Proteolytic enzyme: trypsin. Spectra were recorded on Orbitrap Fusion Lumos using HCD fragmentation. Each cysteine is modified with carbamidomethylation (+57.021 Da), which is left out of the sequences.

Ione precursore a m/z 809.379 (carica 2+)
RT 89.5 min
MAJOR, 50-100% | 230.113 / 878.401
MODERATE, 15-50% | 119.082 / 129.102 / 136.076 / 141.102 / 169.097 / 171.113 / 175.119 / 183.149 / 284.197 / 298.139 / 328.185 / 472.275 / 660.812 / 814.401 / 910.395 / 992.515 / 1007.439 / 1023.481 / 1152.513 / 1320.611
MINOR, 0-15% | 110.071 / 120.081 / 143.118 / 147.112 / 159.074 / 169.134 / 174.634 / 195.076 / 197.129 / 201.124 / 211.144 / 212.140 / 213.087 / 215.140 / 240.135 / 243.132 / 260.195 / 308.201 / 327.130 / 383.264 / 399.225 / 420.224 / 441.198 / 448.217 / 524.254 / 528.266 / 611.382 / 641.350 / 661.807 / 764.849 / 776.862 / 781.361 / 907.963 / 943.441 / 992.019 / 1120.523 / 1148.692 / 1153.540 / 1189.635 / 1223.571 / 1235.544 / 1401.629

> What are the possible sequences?
1. EPAPAEIEQEYWR	very strong, 99%

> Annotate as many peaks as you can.
910.395: y6, 1320.611: y10, 136.076: immonium Y, 1023.481: y7, 660.812: y10^2+, 298.139: b3, 175.119: y1, 1152.513: y8, 781.361: y5, 1223.571: y9, 448.217: b5-H2O, 240.135: int APA, 524.254: y3